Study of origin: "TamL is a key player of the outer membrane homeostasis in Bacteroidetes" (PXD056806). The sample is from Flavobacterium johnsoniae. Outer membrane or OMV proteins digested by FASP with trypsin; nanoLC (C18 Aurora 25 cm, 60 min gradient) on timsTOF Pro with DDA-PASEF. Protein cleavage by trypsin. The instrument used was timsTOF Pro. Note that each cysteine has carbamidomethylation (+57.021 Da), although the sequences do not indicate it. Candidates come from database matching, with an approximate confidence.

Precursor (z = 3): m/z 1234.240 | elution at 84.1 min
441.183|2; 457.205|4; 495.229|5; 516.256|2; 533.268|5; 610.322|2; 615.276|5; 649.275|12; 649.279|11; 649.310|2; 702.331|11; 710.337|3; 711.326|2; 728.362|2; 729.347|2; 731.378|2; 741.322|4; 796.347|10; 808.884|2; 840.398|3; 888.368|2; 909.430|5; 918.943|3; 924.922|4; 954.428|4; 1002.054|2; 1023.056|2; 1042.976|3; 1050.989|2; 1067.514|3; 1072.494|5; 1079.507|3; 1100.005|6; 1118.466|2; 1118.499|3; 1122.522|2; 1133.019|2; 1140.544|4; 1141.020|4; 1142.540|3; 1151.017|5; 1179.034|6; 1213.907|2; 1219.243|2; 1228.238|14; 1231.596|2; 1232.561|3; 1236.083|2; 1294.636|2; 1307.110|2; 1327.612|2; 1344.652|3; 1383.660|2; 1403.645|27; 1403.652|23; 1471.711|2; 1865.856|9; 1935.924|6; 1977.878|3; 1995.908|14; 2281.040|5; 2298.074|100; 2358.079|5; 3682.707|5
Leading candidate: NNEVGTLCTEIINSGYTFANVPYAYLFSADNDK
How sure: 90%
Next best: none
Modified residues: only the fixed ones; Intensity explained: 59%; Protein: RagB/SusD domain protein (Fjoh_1406, A5FK32); Location: 261-293; Species: Flavobacterium johnsoniae
Fragment ions: b4 at 457.205, b6 at 615.276, y6 at 649.279, y12++ at 702.331, b7-H2O at 710.337, b7-NH3 at 711.326, b7 at 728.362, y7 at 796.347, y14++ at 808.884, y8 at 909.430, y9 at 1072.494, b10 at 1118.466, y21++ at 1179.034, prec-H2O+++ at 1228.238, b12-NH3 at 1327.612, b12 at 1344.652, y12 at 1403.645, y17 at 1935.924, b18-H2O at 1995.908, b21-NH3 at 2281.040, b21 at 2298.074